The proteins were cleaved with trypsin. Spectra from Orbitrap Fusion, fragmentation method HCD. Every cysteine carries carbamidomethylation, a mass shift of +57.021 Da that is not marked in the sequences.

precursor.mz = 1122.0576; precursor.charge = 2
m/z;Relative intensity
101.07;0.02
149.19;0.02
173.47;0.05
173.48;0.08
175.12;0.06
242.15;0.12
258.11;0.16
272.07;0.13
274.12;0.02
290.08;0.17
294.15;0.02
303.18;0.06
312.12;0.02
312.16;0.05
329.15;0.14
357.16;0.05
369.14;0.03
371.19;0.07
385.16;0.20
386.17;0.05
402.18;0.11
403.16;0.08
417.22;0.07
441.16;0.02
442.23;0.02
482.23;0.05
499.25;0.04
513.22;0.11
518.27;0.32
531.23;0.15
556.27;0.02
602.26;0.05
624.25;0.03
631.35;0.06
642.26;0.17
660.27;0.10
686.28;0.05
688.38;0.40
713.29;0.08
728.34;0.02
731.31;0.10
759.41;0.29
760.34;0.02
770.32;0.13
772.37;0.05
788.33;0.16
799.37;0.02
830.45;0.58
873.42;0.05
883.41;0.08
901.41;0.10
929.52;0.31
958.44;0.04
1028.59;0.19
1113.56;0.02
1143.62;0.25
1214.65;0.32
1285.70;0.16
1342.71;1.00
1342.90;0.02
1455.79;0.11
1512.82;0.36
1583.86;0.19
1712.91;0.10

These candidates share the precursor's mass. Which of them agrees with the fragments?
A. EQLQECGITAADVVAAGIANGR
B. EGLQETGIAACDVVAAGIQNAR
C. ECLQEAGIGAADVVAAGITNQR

C
Tally of matched b and y ions: 9 for A, 1 for B and 26 for C.

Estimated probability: 0.99
Fragment assignments:
1342.71  y14
830.45  y8
688.38  y6
1512.82  y16
518.27  y4
1214.65  y12
929.52  y9
759.41  y7
1143.62  y11
385.16  b3-H2O
1583.86  y17
1028.59  y10
290.08  b2
642.26  b5-H2O
258.11  internal-QE
1285.70  y13
788.33  b7
531.23  b4
329.15  internal-QEA
770.32  b7-H2O
272.07  b2-H2O
242.15  internal-LQ
513.22  b4-H2O
402.18  internal-CLQ
1455.79  y15
731.31  b6
660.27  b5
1712.91  y18
901.41  b8
713.29  b6-H2O
403.16  b3
883.41  b8-H2O
371.19  internal-LQE
417.22  y3
175.12  y1
303.18  y2
631.35  y5
386.17  internal-QEAG
873.42  a8
958.44  b9
1113.56  precursor-NH3²⁺
274.12  internal-CL
101.07  immonium Q
442.23  internal-LQEA